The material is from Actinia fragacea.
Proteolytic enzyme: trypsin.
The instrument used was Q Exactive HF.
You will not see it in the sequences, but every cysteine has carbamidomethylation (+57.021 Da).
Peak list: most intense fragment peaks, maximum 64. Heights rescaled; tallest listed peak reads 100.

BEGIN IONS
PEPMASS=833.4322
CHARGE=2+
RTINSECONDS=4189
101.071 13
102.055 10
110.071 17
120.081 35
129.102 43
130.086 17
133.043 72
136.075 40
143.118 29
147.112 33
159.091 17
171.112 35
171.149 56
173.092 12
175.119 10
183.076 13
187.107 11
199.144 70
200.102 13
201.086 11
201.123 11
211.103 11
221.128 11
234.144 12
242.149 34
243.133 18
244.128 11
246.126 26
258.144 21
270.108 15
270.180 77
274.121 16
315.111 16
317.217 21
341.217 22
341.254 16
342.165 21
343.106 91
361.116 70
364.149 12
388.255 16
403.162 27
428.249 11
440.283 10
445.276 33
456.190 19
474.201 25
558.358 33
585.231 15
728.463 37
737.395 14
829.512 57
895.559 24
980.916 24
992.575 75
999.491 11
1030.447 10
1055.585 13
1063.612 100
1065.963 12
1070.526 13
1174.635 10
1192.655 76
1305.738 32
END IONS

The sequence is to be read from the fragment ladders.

The precursor m/z of 833.4322 at charge 2+ translates to a neutral mass of 1664.850 Da.

Stepping through the y ions from the C-terminus, beginning from water plus a proton (19.018):
y1 147.112: +128.094 = K
y3 317.217: +170.105 = maybe A + V, or G + L/I; order not shown
y4 445.276: +128.059 = Q
y5 558.358: +113.082 = L/I
y7 728.463: +170.105 = maybe A + V, or G + L/I; order not shown
y8 829.512: +101.049 = T
y9 992.575: +163.063 = Y
y10 1063.612: +71.037 = A
y11 1192.655: +129.043 = E
y12 1305.738: +113.083 = L/I
From the last y ion to the intact peptide (MH+): 360.12 = a stretch of undetermined residues

b ions read from the N-terminal end; the starting point is a proton (1.007):
b2 201.086: +200.079 = maybe A + E; order not shown
b3 361.116: +160.030 = C(+57.02)
b4 474.201: +113.085 = L/I

These singly charged ions give only part of the sequence: (200.079 Da)CLEAYT(170.105 Da)LQ(170.105 Da)K. L is written for L/I.

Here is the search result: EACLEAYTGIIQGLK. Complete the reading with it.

200.079 Da is EA, whose residues add up to 200.080.
170.105 Da is GI, whose residues add up to 170.106.
170.105 Da is GL, whose residues add up to 170.106.
Peptide mass: 1664.844 Da (calculated).

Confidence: 0.99
Assigned peaks:
147.11  y1+ +K
317.22  y3+ +GL
445.28  y4+ +Q
558.36  y5+ +I
728.46  y7+ +GI
829.51  y8+ +T
992.58  y9+ +Y
1063.61  y10+ +A
1192.66  y11+ +E
1305.74  y12+ +L
201.09  b2+ +EA
361.12  b3+ +C
474.20  b4+ +L
129.10  y1-H2O+
130.09  y1-NH3+
428.25  y4-NH3+
1174.64  y11-H2O+
183.08  b2-H2O+
343.11  b3-H2O+
456.19  b4-H2O+
585.23  b5-H2O+
102.06  a1+
173.09  a2+
143.12  int(GI-CO)
171.11  int(GI)
242.15  int(IQ)
243.13  int(LE)
246.13  int(CL-CO)
274.12  int(CL)
364.15  int(EAY)
403.16  int(CLE)
101.07  Q immonium
133.04  C(cam) immonium
136.08  Y immonium
Probable second peptide in the scan: VVAVAVDGSDYSEHAFDWYLQK (3+, m/z 833.73): b2+ 199.14, b3+ 270.18, y3+ 388.26, b5+ 440.28, y5+ 737.40, y7+ 999.49, y8+ 1070.53